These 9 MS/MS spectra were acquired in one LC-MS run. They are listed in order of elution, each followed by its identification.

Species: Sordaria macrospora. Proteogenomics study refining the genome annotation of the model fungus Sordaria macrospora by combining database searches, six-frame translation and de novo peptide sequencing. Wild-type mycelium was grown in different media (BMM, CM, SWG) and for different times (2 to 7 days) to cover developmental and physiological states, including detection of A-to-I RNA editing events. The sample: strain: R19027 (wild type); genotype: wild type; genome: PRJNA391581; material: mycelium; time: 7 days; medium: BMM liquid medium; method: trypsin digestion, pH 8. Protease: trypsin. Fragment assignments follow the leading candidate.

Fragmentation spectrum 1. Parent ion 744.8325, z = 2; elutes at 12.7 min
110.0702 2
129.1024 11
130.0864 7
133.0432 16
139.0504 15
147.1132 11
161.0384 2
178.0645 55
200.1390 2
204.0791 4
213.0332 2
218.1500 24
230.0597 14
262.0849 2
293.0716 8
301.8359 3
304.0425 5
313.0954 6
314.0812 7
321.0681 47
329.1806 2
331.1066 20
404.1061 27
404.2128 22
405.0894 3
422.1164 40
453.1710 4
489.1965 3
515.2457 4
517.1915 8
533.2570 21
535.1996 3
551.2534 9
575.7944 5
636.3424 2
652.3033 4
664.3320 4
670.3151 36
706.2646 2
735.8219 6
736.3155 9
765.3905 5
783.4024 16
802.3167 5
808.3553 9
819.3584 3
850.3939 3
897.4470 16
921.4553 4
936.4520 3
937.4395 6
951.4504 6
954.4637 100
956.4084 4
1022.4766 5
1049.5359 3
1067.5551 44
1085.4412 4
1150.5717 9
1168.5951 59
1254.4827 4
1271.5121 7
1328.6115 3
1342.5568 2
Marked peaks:
* 147.1132 = y1 +K
* 218.1500 = y2 +A
* 404.2128 = y4 +GE
* 533.2570 = y5 +E
* 670.3151 = y6 +H
* 783.4024 = y7 +L
* 897.4470 = y8 +N
* 954.4637 = y9 +G
* 1067.5551 = y10 +L
* 1168.5951 = y11 +T
* 321.0681 = b2 +C[Carbamidomethyl]C[Carbamidomethyl]
* 422.1164 = b3 +T
* 535.1996 = b4 +L
* 706.2646 = b6 +GN
* 956.4084 = b8 +LH
* 1085.4412 = b9 +E
* 1271.5121 = b11 +GE
* 1342.5568 = b12 +A
* 129.1024 = y1-H2O
* 130.0864 = y1-NH3
* 200.1390 = y2-H2O
* 329.1806 = y3-H2O
* 515.2457 = y5-H2O
* 652.3033 = y6-H2O
* 765.3905 = y7-H2O
* 936.4520 = y9-H2O
* 937.4395 = y9-NH3
* 1049.5359 = y10-H2O
* 575.7944 = y11-H2O(2+)
* 404.1061 = b3-H2O
* 517.1915 = b4-H2O
* 802.3167 = b7-NH3
* 1254.4827 = b11-NH3
* 133.0432 = a1
* 293.0716 = a2
* 735.8219 = p-H2O(2+)
* 736.3155 = p-NH3(2+)
* 262.0849 = int. C[Carbamidomethyl]T
* 453.1710 = int. HEGE
* 110.0702 = imm H
Peptide candidates: {"C[Carbamidomethyl]C[Carbamidomethyl]TLGNLHEGEAK": "99%"}
Precursor mass error: +0.5 ppm | Explained intensity: 75% | Bonds covered: 10 of 12 | Order not fixed by the main ion series: G10-E11

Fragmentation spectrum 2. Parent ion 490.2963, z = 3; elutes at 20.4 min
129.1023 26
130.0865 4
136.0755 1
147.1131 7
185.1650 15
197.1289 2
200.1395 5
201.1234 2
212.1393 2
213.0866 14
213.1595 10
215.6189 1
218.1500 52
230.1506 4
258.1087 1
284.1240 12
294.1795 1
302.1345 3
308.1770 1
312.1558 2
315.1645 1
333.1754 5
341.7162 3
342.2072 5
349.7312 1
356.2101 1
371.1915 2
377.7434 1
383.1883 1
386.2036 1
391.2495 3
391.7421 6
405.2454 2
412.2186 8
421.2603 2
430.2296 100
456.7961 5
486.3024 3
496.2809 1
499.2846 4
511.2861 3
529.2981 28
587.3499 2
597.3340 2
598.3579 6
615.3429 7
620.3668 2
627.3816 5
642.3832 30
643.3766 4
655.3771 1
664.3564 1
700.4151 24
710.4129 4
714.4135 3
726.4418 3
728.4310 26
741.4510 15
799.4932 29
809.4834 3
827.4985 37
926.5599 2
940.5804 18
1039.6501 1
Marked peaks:
* 147.1131 = y1 +K
* 218.1500 = y2 +A
* 333.1754 = y3 +D
* 430.2296 = y4 +P
* 215.6189 = y4(2+)
* 529.2981 = y5 +V
* 642.3832 = y6 +I
* 741.4510 = y7 +V
* 620.3668 = y11(2+)
* 230.1506 = b2 +TK
* 486.3024 = b4 +KQ
* 615.3429 = b5 +E
* 308.1770 = b5(2+)
* 728.4310 = b6 +L
* 827.4985 = b7 +V
* 940.5804 = b8 +I
* 1039.6501 = b9 +V
* 129.1023 = y1-H2O
* 130.0865 = y1-NH3
* 200.1395 = y2-H2O
* 201.1234 = y2-NH3
* 315.1645 = y3-H2O
* 412.2186 = y4-H2O
* 511.2861 = y5-H2O
* 212.1393 = b2-H2O
* 597.3340 = b5-H2O
* 710.4129 = b6-H2O
* 356.2101 = b6-NH3(2+)
* 809.4834 = b7-H2O
* 405.2454 = b7-H2O(2+)
* 587.3499 = a5
* 185.1650 = int. LV-CO
* 197.1289 = int. VP
* 213.0866 = int. PD
* 213.1595 = int. LV
* 258.1087 = int. QE
* 284.1240 = int. PDA
* 312.1558 = int. VPD
* 371.1915 = int. QEL
* 386.2036 = int. KQE
* 499.2846 = int. KQEL
Peptide candidates: {"TKKQELVIVPDAK": "99%"}
Precursor mass error: +0.7 ppm | Explained intensity: 81% | Bonds covered: 10 of 12 | Order not fixed by the main ion series: T1-K2, K3-Q4

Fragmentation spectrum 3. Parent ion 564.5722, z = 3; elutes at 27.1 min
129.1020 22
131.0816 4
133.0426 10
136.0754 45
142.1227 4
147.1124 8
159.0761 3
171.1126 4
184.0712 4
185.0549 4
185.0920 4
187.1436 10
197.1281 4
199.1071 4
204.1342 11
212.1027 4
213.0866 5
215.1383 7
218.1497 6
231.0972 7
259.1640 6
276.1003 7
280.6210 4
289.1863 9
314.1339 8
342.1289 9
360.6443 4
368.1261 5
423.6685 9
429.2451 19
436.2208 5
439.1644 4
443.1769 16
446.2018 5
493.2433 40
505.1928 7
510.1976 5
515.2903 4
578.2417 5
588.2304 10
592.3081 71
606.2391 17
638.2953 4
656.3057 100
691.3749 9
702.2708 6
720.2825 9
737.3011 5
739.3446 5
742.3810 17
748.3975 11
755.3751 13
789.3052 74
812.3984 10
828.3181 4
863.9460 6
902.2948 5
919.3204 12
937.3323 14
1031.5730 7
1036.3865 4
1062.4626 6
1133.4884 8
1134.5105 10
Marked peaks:
* 147.1124 = y1 +K
* 218.1497 = y2 +A
* 289.1863 = y3 +A
* 436.2208 = y4 +M[Oxidation]
* 493.2433 = y5 +G
* 656.3057 = y6 +Y
* 755.3751 = y7 +V
* 812.3984 = y8 +G
* 199.1071 = b2 +TP
* 314.1339 = b3 +D
* 443.1769 = b4 +E
* 606.2391 = b5 +Y
* 720.2825 = b6 +N
* 937.3323 = b8 +C[Carbamidomethyl]G
* 129.1020 = y1-H2O
* 429.2451 = y5-CH4SO
* 592.3081 = y6-CH4SO
* 691.3749 = y7-CH4SO
* 748.3975 = y8-CH4SO
* 588.2304 = b5-H2O
* 702.2708 = b6-H2O
* 919.3204 = b8-H2O
* 171.1126 = a2
* 578.2417 = a5
* 185.0920 = int. PD-CO
* 213.0866 = int. PD
* 276.1003 = int. GM[Oxidation]A
* 342.1289 = int. PDE
* 368.1261 = int. YGM[Oxidation]
* 439.1644 = int. YGM[Oxidation]A
* 505.1928 = int. PDEY
* 133.0426 = imm C(cam)
* 136.0754 = imm Y
Peptide candidates: {"TPDEYNC[Carbamidomethyl]GVYGM[Oxidation]AAK": "99%"}
Precursor mass error: -1.1 ppm | Explained intensity: 67% | Bonds covered: 13 of 14 | Order not fixed by the main ion series: T1-P2

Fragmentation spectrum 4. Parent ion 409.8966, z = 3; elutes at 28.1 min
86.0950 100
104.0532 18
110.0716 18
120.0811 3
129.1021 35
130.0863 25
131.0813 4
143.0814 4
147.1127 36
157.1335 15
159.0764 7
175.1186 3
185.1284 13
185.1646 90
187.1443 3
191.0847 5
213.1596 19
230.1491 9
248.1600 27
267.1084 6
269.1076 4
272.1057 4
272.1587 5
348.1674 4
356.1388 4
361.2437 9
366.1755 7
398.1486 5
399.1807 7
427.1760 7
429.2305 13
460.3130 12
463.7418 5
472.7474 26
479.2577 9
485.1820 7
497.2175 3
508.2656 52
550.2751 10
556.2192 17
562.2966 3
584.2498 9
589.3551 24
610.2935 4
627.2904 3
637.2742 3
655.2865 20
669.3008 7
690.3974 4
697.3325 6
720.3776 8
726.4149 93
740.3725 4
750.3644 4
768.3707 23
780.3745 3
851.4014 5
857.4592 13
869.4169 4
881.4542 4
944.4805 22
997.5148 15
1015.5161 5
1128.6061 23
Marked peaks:
* 147.1127 = y1 +K
* 248.1600 = y2 +T
* 361.2437 = y3 +L
* 460.3130 = y4 +V
* 589.3551 = y5 +E
* 726.4149 = y6 +H
* 857.4592 = y7 +M
* 429.2305 = y7(2+)
* 944.4805 = y8 +S
* 472.7474 = y8(2+)
* 1015.5161 = y9 +A
* 508.2656 = y9(2+)
* 1128.6061 = y10 +L
* 213.1596 = b2 +VL
* 768.3707 = b7
* 129.1021 = y1-H2O
* 130.0863 = y1-NH3
* 230.1491 = y2-H2O
* 463.7418 = y8-H2O(2+)
* 997.5148 = y9-H2O
* 750.3644 = b7-H2O
* 185.1646 = a2
* 740.3725 = a7
* 131.0813 = int. AS-CO
* 157.1335 = int. LA-CO
* 159.0764 = int. AS
* 185.1284 = int. LA
* 267.1084 = int. HE
* 269.1076 = int. MH
* 272.1587 = int. LAS
* 348.1674 = int. HEV-H2O
* 356.1388 = int. SMH
* 366.1755 = int. HEV
* 398.1486 = int. MHE
* 427.1760 = int. ASMH
* 479.2577 = int. HEVL
* 485.1820 = int. SMHE
* 497.2175 = int. MHEV
* 86.0950 = imm L/I
* 104.0532 = imm M
* 110.0716 = imm H
Peptide candidates: {"VLASMHEVLTK": "99%"}
Precursor mass error: -1.1 ppm | Explained intensity: 85% | Bonds covered: 10 of 10 | Order not fixed by the main ion series: none

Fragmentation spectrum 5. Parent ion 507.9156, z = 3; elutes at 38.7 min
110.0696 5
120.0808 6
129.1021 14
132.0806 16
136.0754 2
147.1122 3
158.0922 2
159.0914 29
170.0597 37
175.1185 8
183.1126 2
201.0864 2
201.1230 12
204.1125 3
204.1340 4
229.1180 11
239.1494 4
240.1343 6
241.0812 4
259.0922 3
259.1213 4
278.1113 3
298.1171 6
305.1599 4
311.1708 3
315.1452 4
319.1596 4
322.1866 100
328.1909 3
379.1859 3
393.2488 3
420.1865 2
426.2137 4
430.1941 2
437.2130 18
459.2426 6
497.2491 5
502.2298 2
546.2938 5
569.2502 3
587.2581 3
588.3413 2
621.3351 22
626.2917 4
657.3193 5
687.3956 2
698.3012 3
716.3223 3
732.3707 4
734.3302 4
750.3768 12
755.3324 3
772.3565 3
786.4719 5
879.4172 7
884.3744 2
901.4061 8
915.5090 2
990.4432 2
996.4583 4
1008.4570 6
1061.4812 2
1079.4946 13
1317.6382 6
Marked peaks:
* 175.1185 = y1 +R
* 322.1866 = y2 +F
* 437.2130 = y3 +D
* 621.3351 = y5 +LA
* 311.1708 = y5(2+)
* 750.3768 = y6 +E
* 879.4172 = y7 +E
* 1008.4570 = y8 +E
* 1079.4946 = y9 +A
* 315.1452 = b2 +WQ
* 772.3565 = b6
* 901.4061 = b7 +E
* 158.0922 = y1-NH3
* 305.1599 = y2-NH3
* 420.1865 = y3-NH3
* 732.3707 = y6-H2O
* 990.4432 = y8-H2O
* 1061.4812 = y9-H2O
* 1317.6382 = y11-H2O
* 298.1171 = b2-NH3
* 426.2137 = b3-NH3
* 497.2491 = b4-NH3
* 626.2917 = b5-NH3
* 755.3324 = b6-NH3
* 884.3744 = b7-NH3
* 201.0864 = int. AE
* 241.0812 = int. EE-H2O
* 259.0922 = int. EE
* 120.0808 = imm F
* 159.0914 = imm W
Peptide candidates: {"WQKAEEELADFR": "99%"}
Precursor mass error: -0.6 ppm | Explained intensity: 61% | Bonds covered: 9 of 11 | Order not fixed by the main ion series: W1-Q2, L8-A9

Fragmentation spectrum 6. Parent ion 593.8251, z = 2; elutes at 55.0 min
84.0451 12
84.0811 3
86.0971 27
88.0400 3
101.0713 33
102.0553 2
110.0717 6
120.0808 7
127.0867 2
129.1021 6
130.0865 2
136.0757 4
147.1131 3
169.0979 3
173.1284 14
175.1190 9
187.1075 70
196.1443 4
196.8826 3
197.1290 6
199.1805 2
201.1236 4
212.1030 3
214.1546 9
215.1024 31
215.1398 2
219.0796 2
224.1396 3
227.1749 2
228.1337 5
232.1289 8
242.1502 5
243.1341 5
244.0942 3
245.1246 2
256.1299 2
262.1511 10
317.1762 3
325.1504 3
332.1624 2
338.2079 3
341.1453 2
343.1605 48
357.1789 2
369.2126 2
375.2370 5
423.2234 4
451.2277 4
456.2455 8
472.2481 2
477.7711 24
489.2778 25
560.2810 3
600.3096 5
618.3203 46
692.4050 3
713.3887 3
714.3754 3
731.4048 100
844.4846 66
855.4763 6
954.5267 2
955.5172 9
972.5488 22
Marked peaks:
* 175.1190 = y1 +R
* 262.1511 = y2 +S
* 375.2370 = y3 +I
* 489.2778 = y4 +N
* 618.3203 = y5 +E
* 731.4048 = y6 +L
* 844.4846 = y7 +I
* 972.5488 = y8 +Q
* 215.1024 = b2 +DV
* 343.1605 = b3 +Q
* 456.2455 = b4 +I
* 245.1246 = y2-NH3
* 472.2481 = y4-NH3
* 600.3096 = y5-H2O
* 713.3887 = y6-H2O
* 714.3754 = y6-NH3
* 955.5172 = y8-NH3
* 477.7711 = y8-H2O(2+)
* 325.1504 = b3-H2O
* 88.0400 = a1
* 187.1075 = a2
* 173.1284 = int. IS-CO
* 199.1805 = int. IL-CO
* 201.1236 = int. IS
* 214.1546 = int. QI-CO
* 215.1398 = int. LE-CO
* 227.1749 = int. IL
* 228.1337 = int. VQ
* 242.1502 = int. QI
* 243.1341 = int. LE
* 244.0942 = int. EN
* 357.1789 = int. LEN
* 84.0451 = imm E-H2O
* 86.0971 = imm L/I
* 101.0713 = imm Q
* 102.0553 = imm E
Peptide candidates: {"DVQILENISR": "99%"}
Precursor mass error: +0.2 ppm | Explained intensity: 86% | Bonds covered: 8 of 9 | Order not fixed by the main ion series: D1-V2

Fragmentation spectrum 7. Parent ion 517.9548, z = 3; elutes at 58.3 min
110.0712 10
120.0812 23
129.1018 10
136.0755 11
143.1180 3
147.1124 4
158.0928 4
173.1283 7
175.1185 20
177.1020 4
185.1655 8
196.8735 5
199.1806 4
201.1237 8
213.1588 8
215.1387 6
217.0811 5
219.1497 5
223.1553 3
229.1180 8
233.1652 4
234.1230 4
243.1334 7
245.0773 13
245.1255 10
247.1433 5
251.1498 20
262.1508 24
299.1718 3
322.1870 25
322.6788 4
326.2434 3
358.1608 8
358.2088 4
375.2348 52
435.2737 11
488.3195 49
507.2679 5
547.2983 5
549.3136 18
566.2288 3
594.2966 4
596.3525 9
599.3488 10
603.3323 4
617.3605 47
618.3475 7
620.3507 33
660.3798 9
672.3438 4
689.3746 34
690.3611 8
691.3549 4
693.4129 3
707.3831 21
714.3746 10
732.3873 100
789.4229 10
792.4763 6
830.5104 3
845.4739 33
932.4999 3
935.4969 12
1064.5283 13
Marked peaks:
* 175.1185 = y1 +R
* 262.1508 = y2 +S
* 375.2348 = y3 +L
* 488.3195 = y4 +I
* 617.3605 = y5 +E
* 732.3873 = y6 +D
* 845.4739 = y7 +L
* 932.4999 = y8 +S
* 251.1498 = b2 +LH
* 322.1870 = b3 +A
* 435.2737 = b4 +I
* 549.3136 = b5 +N
* 620.3507 = b6 +A
* 707.3831 = b7 +S
* 935.4969 = b9 +LD
* 1064.5283 = b10 +E
* 689.3746 = b13(2+) +ILS
* 158.0928 = y1-NH3
* 245.1255 = y2-NH3
* 358.2088 = y3-NH3
* 599.3488 = y5-H2O
* 714.3746 = y6-H2O
* 690.3611 = b7-NH3
* 223.1553 = a2
* 173.1283 = int. SL-CO
* 201.1237 = int. SL
* 215.1387 = int. EI-CO
* 217.0811 = int. DE-CO
* 229.1180 = int. LD
* 243.1334 = int. EI
* 245.0773 = int. DE
* 299.1718 = int. AIN
* 358.1608 = int. LDE
* 110.0712 = imm H
Peptide candidates: {"LHAINASLDEILSR": "99%"}
Precursor mass error: +0.6 ppm | Explained intensity: 78% | Bonds covered: 12 of 13 | Order not fixed by the main ion series: L1-H2

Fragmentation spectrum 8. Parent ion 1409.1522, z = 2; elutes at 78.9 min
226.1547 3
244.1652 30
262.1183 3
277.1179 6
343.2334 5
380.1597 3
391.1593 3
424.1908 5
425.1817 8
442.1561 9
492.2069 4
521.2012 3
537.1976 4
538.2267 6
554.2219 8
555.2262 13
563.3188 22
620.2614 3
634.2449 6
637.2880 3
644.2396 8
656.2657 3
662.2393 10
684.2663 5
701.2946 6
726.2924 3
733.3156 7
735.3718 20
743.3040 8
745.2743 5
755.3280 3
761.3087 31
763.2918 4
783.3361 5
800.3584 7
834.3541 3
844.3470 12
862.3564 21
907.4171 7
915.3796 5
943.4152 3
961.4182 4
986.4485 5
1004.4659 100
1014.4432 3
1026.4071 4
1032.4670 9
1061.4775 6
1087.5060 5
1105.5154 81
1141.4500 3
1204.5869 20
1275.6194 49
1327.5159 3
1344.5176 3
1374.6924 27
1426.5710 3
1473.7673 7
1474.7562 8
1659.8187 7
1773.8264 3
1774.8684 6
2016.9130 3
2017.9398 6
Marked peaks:
* 244.1652 = y2 +PK
* 343.2334 = y3 +V
* 563.3188 = y5 +GY
* 735.3718 = y7 +GD
* 907.4171 = y9 +GD
* 1004.4659 = y10 +P
* 1105.5154 = y11 +T
* 1204.5869 = y12 +V
* 1275.6194 = y13 +A
* 1374.6924 = y14 +V
* 1473.7673 = y15 +V
* 1659.8187 = y17 +GE
* 2017.9398 = y20 +DEN
* 425.1817 = b3 +YNF
* 554.2219 = b4 +E
* 701.2946 = b5 +F
* 800.3584 = b6 +V
* 915.3796 = b7 +D
* 1344.5176 = b11
* 226.1547 = y2-H2O
* 986.4485 = y10-H2O
* 1087.5060 = y11-H2O
* 537.1976 = b4-NH3
* 684.2663 = b5-NH3
* 783.3361 = b6-NH3
* 1026.4071 = b8-H2O
* 1141.4500 = b9-NH3
* 1327.5159 = b11-NH3
* 1426.5710 = b12-NH3
* 262.1183 = int. NF
* 277.1179 = int. FE
* 391.1593 = int. NFE
* 442.1561 = int. PGDGD
* 538.2267 = int. NFEF
Peptide candidates: {"YNFEFVDENGEVVAVTPGDGDGYVPK": "99%"}
Precursor mass error: +2.9 ppm | Explained intensity: 71% | Bonds covered: 17 of 25 | Order not fixed by the main ion series: Y1-F3, E8-N9, G10-E11, G18-D19, G20-D21, G22-Y23, P25-K26

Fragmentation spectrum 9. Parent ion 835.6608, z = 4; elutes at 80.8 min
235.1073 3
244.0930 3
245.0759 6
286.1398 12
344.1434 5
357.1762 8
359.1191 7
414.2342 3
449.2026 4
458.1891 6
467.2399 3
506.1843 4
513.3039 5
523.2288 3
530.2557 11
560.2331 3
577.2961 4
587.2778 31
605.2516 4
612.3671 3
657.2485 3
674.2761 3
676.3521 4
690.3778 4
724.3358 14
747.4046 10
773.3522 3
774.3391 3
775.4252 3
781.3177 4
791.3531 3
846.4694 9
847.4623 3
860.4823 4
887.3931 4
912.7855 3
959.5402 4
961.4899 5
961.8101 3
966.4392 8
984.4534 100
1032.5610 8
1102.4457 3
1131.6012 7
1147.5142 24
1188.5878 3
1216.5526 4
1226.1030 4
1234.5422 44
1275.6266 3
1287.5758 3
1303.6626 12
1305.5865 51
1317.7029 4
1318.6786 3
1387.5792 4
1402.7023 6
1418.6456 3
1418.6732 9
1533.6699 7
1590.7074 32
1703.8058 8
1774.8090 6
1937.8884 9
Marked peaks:
* 530.2557 = y6
* 587.2778 = y7 +G
* 724.3358 = y8 +H
* 887.3931 = y9 +Y
* 984.4534 = y10 +P
* 1147.5142 = y11 +Y
* 1234.5422 = y12 +S
* 1305.5865 = y13 +A
* 1418.6732 = y14 +I
* 1533.6699 = y15 +D
* 1590.7074 = y16 +G
* 1703.8058 = y17 +I
* 1774.8090 = y18 +A
* 1937.8884 = y19 +Y
* 344.1434 = b3 +VDE
* 458.1891 = b4 +N
* 605.2516 = b5 +F
* 791.3531 = b7 +SV
* 1303.6626 = b12
* 1402.7023 = b13 +V
* 961.4899 = b18(2+)
* 966.4392 = y10-H2O
* 1216.5526 = y12-H2O
* 1287.5758 = y13-H2O
* 1188.5878 = y23-NH3(2+)
* 674.2761 = b6-H2O
* 773.3522 = b7-H2O
* 774.3391 = b7-NH3
* 235.1073 = int. FS
* 244.0930 = int. EN
* 245.0759 = int. DE
* 286.1398 = int. IGD
* 357.1762 = int. AIGD
* 359.1191 = int. DEN
* 414.2342 = int. GLKD
* 449.2026 = int. DVYA
* 506.1843 = int. DENF
Peptide candidates: {"VDENFSVVGLKDVYAIGDIASYPYHGPGGDGK": "99%"}
Precursor mass error: +1.4 ppm | Explained intensity: 81% | Bonds covered: 19 of 31 | Order not fixed by the main ion series: V1-E3, S6-V7, V8-D12, P27-K32